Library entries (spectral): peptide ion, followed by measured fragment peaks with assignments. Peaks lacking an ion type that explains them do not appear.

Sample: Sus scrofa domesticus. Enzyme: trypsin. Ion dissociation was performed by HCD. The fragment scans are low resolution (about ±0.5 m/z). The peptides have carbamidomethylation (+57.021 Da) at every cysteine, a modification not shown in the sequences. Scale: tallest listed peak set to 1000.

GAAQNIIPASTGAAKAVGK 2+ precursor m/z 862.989
129.2 / 92 = b2 or y1-H2O
200.2 / 140 = b3
204.1 / 66 = y2
356.1 / 58 = y4-H2O
374.2 / 54 = y4
424.1 / 50 = b5-H2O
425.2 / 94 = b5-NH3
442.1 / 82 = b5
484.2 / 43 = y5-H2O
502.3 / 51 = y5
527.2 / 62 = a6
538.2 / 203 = b6-NH3
555.2 / 213 = b6
573.3 / 67 = y6
651.3 / 71 = b7-NH3
668.2 / 64 = b7
684.4 / 45 = y8-NH3
737.4 / 81 = a8
889.4 / 65 = y10
960.5 / 46 = y11
1039.6 / 49 = y12-H2O
1057.6 / 1000 = y12
1058.6 / 222 = y12 isotope
1170.7 / 302 = y13
1171.6 / 71 = y13 isotope
1283.7 / 61 = y14
1397.7 / 50 = y15
P(correct): 99%